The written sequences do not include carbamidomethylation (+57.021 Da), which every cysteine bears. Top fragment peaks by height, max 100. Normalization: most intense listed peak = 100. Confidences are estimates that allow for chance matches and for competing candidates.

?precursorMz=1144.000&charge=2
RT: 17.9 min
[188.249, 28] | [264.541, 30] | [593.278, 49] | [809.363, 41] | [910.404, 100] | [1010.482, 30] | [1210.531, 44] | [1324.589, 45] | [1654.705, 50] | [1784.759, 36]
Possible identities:
- VSGPYENSENSNVTSESEETK (confidence 0.90)
Chemical formula: C92H143N25O43
Explained intensity: 73%
Bond coverage: 6 of 20
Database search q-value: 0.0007
Neutral mass: 2285.985 Da
What each peak is: 593.278 is y5 | 809.363 is y7 | 910.404 is y8 | 1210.531 is y11 | 1324.589 is y12 | 1654.705 is y15

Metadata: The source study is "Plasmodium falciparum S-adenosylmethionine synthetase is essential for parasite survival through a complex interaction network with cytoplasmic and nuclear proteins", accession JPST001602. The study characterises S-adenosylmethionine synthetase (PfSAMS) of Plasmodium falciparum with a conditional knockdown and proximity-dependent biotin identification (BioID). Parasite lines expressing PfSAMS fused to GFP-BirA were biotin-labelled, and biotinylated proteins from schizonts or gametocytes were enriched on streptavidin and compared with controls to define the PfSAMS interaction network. Experimental condition: organism: Plasmodium falciparum; strain: NF54; extract: streptavidin pull-down of biotinylated proteins; method: nanoLC-MS/MS Orbitrap Exploris 480 DDA positive mode. Digest: trypsin. These are HCD spectra.